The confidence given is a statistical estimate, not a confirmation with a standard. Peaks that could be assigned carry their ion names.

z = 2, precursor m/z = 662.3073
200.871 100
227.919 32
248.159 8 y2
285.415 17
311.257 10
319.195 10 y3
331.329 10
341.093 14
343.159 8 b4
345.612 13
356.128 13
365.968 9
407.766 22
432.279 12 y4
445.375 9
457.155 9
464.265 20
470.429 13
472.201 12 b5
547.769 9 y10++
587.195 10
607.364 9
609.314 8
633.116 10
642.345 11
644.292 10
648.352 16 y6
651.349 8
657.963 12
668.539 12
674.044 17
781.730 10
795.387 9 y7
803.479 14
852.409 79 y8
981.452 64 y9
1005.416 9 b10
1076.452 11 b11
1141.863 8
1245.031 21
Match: N[+0.9840]GGLEGM[+15.9949]SQ[+0.9840]LATK, 95%
PTMs: deamidation on N1, oxidation on M7 and deamidation on Q9 | Molecular formula: C53H90N14O23S | Monoisotopic mass: 1322.6024 Da | Error: -1.8 ppm | Matched intensity: 36% | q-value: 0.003 | Source protein: Phosphoserine aminotransferase (692964, Q2F5M8) | Position in protein: 256-268 | Neutral mass: 1322.600 Da | Order taken from the database: N1-G3, S8-Q9, T12-K13

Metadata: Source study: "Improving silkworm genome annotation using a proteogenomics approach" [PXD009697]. Origin (species): Bombyx mori. The sample was digested using trypsin. Spectra were acquired on LTQ Orbitrap.